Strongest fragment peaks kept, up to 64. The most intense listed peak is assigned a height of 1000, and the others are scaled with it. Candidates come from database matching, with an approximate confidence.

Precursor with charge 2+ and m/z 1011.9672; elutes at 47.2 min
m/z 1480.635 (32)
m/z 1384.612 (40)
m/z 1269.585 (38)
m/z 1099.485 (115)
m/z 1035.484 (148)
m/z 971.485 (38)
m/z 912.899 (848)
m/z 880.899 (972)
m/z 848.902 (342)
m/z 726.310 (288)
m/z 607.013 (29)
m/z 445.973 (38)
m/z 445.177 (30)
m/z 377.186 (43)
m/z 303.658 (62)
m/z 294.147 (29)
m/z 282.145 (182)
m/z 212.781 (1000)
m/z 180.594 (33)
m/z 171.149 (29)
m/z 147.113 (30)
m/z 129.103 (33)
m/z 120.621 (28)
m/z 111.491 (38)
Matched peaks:
  147.113 y1+
  294.147 y2+
  1099.485 y9+
  912.899 y16++
  1269.585 b12+
  129.103 y1-H2O+
  1035.484 y9-CH4SO+
  880.899 y16-CH4SO++
  171.149 a2+
  282.145 internal PPS
  445.177 internal PMTD
Interpretation: VVPPSPMTDPTM(ox)LTDMM(ox)K (0.70) or VVPPSPMTDPTMLTDM(ox)M(ox)K (0.10) or VVPPSPMTDPTM(ox)LTDM(ox)MK (0.05)
The site of the modification is ambiguous.
Protein match: ER membrane protein complex subunit 3 (EMC3, Q9P0I2)

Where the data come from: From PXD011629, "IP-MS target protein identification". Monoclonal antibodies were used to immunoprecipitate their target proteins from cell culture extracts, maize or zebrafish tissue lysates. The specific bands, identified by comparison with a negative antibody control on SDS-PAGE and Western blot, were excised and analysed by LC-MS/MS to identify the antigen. Sample details: material: SDS-PAGE gel band of immunoprecipitate; treatment: immunoprecipitation with monoclonal antibody; extract: antibody pull-down, in-gel digest. The protease used was trypsin. Fragment ions were generated by HCD.